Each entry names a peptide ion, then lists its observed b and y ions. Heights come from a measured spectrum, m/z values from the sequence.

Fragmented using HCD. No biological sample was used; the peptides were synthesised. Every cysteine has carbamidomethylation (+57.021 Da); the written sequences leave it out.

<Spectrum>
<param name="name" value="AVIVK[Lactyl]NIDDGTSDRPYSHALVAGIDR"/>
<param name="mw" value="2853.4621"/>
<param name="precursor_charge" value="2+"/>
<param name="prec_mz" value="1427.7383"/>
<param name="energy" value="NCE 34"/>
<moz>1556.792 1454.786 1340.682 1298.685 965.474 908.957 907.961 743.441 727.897 460.251 383.265 284.197 175.119 171.113</moz>
<relInt>79 89 61 180 523 427 999 104 362 84 66 107 621 83</relInt>
<annotation>"b14" "y13" "b25(2+)" "y12" "y18(2+)" "b16(2+)" "y17(2+)" "y7" "y13(2+)" "y4" "b4" "b3" "y1" "b2"</annotation>
</Spectrum>

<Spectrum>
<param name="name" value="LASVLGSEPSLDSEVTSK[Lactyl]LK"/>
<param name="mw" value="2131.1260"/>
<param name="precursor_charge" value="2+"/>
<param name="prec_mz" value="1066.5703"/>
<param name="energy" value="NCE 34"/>
<moz>1761.912 1648.828 1591.806 1504.774 1375.731 1278.679 1191.647 1078.563 963.536 747.461 688.369 648.393 547.345 541.334 484.313 460.313 371.229 272.160 260.197 185.128 147.113</moz>
<relInt>84 271 120 81 999 68 62 138 180 85 71 174 107 27 48 77 155 212 62 123 52</relInt>
<annotation>"y16" "y15" "y14" "y13" "y12" "y11" "y10" "y9" "y8" "y6" "y12(2+)" "y5" "y4" "b6" "b5" "y3" "b4" "b3" "y2" "b2" "y1"</annotation>
</Spectrum>

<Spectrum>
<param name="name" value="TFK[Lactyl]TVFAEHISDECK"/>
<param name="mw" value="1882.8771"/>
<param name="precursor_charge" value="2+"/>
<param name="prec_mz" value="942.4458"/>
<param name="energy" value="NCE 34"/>
<moz>550.287 449.239 307.143 249.123 147.113</moz>
<relInt>283 999 75 228 207</relInt>
<annotation>"b4" "b3" "y2" "b2" "y1"</annotation>
</Spectrum>

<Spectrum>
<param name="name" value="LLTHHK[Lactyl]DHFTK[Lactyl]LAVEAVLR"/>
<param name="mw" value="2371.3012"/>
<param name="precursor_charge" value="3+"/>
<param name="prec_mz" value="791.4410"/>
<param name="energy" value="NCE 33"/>
<moz>1570.859 1455.832 1318.773 1302.659 1171.704 1073.574 1070.657 1054.543 1023.050 993.526 958.007 954.521 917.484 885.991 870.541 843.952 808.433 802.457 785.933 757.457 751.891 728.420 686.420 651.833 602.341 601.309 587.351 527.775 465.282 458.309 387.271 328.223 294.179 288.203 227.175 175.119</moz>
<relInt>64 53 181 78 492 199 409 158 189 33 40 419 189 141 703 126 203 52 33 999 315 82 420 131 44 136 295 215 61 194 27 32 36 59 199 287</relInt>
<annotation>"y13" "y12" "y11" "b10" "y10" "y17(2+)" "y9" "b8" "y16(2+)" "b16(2+)" "b15(2+)" "y15(2+)" "b7" "y14(2+)" "y8" "b13(2+)" "b12(2+)" "b6" "y13(2+)" "y7" "b11(2+)" "y12(2+)" "y6" "b10(2+)" "b5" "b9(2+)" "y5" "b8(2+)" "b4" "y4" "y3" "b3" "y5(2+)" "y2" "b2" "y1"</annotation>
</Spectrum>

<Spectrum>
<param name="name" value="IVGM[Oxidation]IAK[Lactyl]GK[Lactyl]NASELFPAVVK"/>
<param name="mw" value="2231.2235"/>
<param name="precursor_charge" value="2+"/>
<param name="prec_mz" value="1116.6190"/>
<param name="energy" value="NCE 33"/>
<moz>1816.021 1702.937 1631.900 1431.784 1374.763 1174.647 1060.604 989.567 902.535 773.492 660.408 530.301 513.340 417.217 416.287 345.250 270.181 246.181 213.160 147.113</moz>
<relInt>54 215 244 486 105 282 172 159 67 112 369 98 999 418 68 106 283 179 105 106</relInt>
<annotation>"y16" "y15" "y14" "y13" "y12" "y11" "y10" "y9" "y8" "y7" "y6" "b5" "y5" "b4" "y4" "y3" "b3" "y2" "b2" "y1"</annotation>
</Spectrum>

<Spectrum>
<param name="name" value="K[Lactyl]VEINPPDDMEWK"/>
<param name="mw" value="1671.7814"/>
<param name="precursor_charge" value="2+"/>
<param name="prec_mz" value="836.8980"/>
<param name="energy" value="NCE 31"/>
<moz>1472.673 1373.604 1244.562 1131.478 1017.435 920.382 823.329 753.414 708.302 656.361 593.275 566.242 542.318 509.221 483.251 462.235 429.234 377.211 333.192 300.192 147.113</moz>
<relInt>39 164 91 311 999 194 24 13 82 92 91 44 82 86 2 19 710 2 100 460 150</relInt>
<annotation>"y12" "y11" "y10" "y9" "y8" "y7" "y6" "b6" "y5" "b5" "y4" "y9(2+)" "b4" "y8(2+)" "b8(2+)" "y3" "b3" "b6(2+)" "y2" "b2" "y1"</annotation>
</Spectrum>

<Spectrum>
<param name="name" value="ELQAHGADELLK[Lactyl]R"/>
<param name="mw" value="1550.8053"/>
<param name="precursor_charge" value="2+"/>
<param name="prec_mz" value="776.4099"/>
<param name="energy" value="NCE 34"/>
<moz>1309.686 1181.627 1110.590 1064.501 973.531 951.417 916.510 845.473 822.374 730.446 711.889 707.347 655.347 636.310 601.403 591.317 579.289 555.799 488.319 442.230 375.235 371.193 354.177 243.134 175.119</moz>
<relInt>46 253 449 36 999 26 173 112 27 201 49 20 60 24 68 83 76 474 53 48 68 145 20 43 193</relInt>
<annotation>"y11" "y10" "y9" "b10" "y8" "b9" "y7" "y6" "b8" "y5" "y12(2+)" "b7" "y11(2+)" "b6" "y4" "y10(2+)" "b5" "y9(2+)" "y3" "b4" "y2" "b3" "b7(2+)" "b2" "y1"</annotation>
</Spectrum>

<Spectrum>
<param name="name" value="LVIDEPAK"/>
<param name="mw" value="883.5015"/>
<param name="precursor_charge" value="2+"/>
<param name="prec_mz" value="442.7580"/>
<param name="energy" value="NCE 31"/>
<moz>771.425 672.356 570.313 559.272 444.245 441.271 386.216 336.682 326.244 315.203 218.150 213.160 147.113</moz>
<relInt>213 999 1 290 213 1 64 16 5 471 42 347 233</relInt>
<annotation>"y7" "y6" "b5" "y5" "y4" "b4" "y7(2+)" "y6(2+)" "b3" "y3" "y2" "b2" "y1"</annotation>
</Spectrum>

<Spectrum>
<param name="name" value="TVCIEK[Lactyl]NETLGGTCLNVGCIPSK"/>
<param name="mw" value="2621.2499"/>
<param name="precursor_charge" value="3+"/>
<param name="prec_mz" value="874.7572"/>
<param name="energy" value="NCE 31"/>
<moz>1317.635 1305.629 1260.614 1147.560 1046.482 917.440 874.445 818.371 788.895 760.402 687.832 661.334 659.321 630.811 624.807 604.312 474.238 444.282 361.154 331.198 302.660 234.145 201.123 147.113</moz>
<relInt>12 11 3 6 6 5 99 127 28 14 158 80 4 38 8 6 59 54 15 999 7 63 168 359</relInt>
<annotation>"b11" "y12" "b10" "y10" "b8" "b7" "y8" "b14(2+)" "y15(2+)" "y7" "b12(2+)" "y6" "b11(2+)" "b10(2+)" "y11(2+)" "y5" "b4" "y4" "b3" "y3" "y5(2+)" "y2" "b2" "y1"</annotation>
</Spectrum>

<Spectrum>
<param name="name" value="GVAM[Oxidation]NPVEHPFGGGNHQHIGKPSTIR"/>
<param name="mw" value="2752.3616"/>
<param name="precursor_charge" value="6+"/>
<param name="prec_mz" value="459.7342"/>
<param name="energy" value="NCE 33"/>
<moz>1136.653 1008.595 901.974 871.536 853.448 779.914 758.452 751.403 723.375 701.430 647.338 601.652 573.336 568.830 520.278 504.801 476.283 436.272 389.251 379.730 351.219 336.870 288.203 287.171 228.134 175.119 157.097</moz>
<relInt>88 264 105 251 114 113 812 22 34 58 26 168 999 115 26 328 201 133 83 25 21 22 59 305 388 259 396</relInt>
<annotation>"y10" "y9" "y17(2+)" "y8" "y16(2+)" "y15(2+)" "y7" "y14(2+)" "y20(3+)" "y6" "y18(3+)" "y17(3+)" "y5" "y10(2+)" "y15(3+)" "y9(2+)" "y4" "y8(2+)" "y3" "y7(2+)" "y6(2+)" "y9(3+)" "y2" "y5(2+)" "b3" "y1" "b2"</annotation>
</Spectrum>

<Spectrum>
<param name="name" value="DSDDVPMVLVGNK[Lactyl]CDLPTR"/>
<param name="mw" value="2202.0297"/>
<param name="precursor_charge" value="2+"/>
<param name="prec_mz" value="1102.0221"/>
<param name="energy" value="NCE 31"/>
<moz>1574.803 1344.694 1242.567 1132.542 1075.520 1071.503 972.434 859.350 787.905 760.282 629.241 601.330 566.774 532.189 486.303 433.120 373.219 318.093 276.167 203.066 175.119</moz>
<relInt>18 7 54 312 16 58 191 215 12 188 56 101 11 337 283 999 794 197 11 222 306</relInt>
<annotation>"y13" "y11" "b12" "y9" "y8" "b10" "b9" "b8" "y13(2+)" "b7" "b6" "y5" "y9(2+)" "b5" "y4" "b4" "y3" "b3" "y2" "b2" "y1"</annotation>
</Spectrum>

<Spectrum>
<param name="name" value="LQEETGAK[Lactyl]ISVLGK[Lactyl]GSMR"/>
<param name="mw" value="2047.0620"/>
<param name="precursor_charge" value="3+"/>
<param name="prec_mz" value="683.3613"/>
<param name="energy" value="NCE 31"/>
<moz>1341.726 1319.735 1129.573 1119.619 1042.542 1006.535 929.457 919.503 828.446 820.435 729.341 724.401 707.350 671.367 658.304 650.329 565.290 521.774 500.235 465.232 450.213 410.721 371.193 354.179 325.668 306.159 242.150 175.119</moz>
<relInt>14 5 9 62 48 517 342 185 252 529 243 39 999 5 16 95 99 71 51 295 390 168 80 120 64 40 283 418</relInt>
<annotation>"b12" "y11" "b10" "y10" "b9" "y9" "b8" "y8" "b15(2+)" "y7" "b7" "y13(2+)" "y6" "b12(2+)" "b6" "y5" "b10(2+)" "b9(2+)" "b4" "b8(2+)" "y4" "y7(2+)" "b3" "y6(2+)" "y5(2+)" "y2" "b2" "y1"</annotation>
</Spectrum>

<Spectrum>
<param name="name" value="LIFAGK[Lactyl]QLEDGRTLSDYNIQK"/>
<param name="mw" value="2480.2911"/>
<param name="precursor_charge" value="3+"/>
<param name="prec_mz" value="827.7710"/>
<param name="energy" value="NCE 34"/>
<moz>1779.887 1651.829 1538.745 1409.702 1294.675 1184.611 1128.069 1081.552 1054.535 1019.016 990.507 990.505 980.505 890.447 867.421 826.418 780.389 769.876 705.355 702.419 665.362 647.841 502.302 502.298 445.281 388.255 374.244 275.171 227.175 147.113</moz>
<relInt>22 86 85 106 207 27 662 65 497 674 138 138 35 290 139 318 47 167 59 17 303 194 124 124 38 188 242 395 999 166</relInt>
<annotation>"y15" "y14" "y13" "y12" "y11" "y20(2+)" "y19(2+)" "y9" "y18(2+)" "y17(2+)" "b17(2+)" "y16(2+)" "y8" "y15(2+)" "y7" "y14(2+)" "y6" "y13(2+)" "y12(2+)" "b6" "y5" "y11(2+)" "b5" "y4" "b4" "y3" "b3" "y2" "b2" "y1"</annotation>
</Spectrum>